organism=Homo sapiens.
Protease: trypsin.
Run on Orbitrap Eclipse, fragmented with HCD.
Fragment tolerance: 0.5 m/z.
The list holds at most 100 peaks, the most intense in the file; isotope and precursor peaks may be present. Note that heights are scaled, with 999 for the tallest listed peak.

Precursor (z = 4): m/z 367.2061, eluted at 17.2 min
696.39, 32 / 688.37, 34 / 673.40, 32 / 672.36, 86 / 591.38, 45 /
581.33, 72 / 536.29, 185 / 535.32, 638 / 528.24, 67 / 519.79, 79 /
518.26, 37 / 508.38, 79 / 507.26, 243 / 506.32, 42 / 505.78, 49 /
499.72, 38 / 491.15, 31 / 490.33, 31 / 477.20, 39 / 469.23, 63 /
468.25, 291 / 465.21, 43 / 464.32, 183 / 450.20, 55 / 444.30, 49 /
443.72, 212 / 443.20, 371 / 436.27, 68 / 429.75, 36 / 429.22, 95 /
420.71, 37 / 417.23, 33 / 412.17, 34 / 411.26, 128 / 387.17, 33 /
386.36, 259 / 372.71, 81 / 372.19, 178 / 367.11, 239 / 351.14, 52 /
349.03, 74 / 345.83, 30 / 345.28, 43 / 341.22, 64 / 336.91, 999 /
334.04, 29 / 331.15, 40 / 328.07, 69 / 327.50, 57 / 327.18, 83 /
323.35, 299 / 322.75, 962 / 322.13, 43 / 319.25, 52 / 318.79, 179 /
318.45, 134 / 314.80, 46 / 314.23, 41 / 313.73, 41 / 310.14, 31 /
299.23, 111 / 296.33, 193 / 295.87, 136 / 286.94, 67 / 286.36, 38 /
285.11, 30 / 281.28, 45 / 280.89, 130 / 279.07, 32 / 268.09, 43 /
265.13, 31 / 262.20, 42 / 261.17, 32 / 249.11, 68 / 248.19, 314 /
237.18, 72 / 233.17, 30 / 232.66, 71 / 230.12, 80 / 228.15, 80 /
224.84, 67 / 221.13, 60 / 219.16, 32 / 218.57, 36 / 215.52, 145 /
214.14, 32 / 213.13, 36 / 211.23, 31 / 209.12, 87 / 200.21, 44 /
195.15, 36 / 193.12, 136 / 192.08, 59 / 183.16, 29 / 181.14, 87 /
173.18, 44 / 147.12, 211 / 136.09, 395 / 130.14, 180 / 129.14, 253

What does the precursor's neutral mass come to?
A neutral mass of 1464.795 Da follows from (m/z − 1.00728) × 4.

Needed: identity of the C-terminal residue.
Lysine, i.e. K.

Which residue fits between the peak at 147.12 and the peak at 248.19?
The gap is 101.07, which matches threonine (T), residue mass 101.05.

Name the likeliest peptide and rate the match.
RAVHAHVNLGYTK (confidence 99%)

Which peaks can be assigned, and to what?
147.12 y_1
248.19 y_2
411.26 y_3
468.25 y_4
581.33 y_5
228.15 b_2
327.18 b_3
464.32 b_4
535.32 b_5
672.36 b_6
336.91 b_6++
386.36 b_7++
443.20 b_8++
230.12 y_2-H2O
200.21 a_2
299.23 a_3
129.14 a_1 or y_1-H2O
136.09 Imm-Y
412.17 y_3 isotope
465.21 b_4 isotope
469.23 y_4 isotope
536.29 b_5 isotope
673.40 b_6 isotope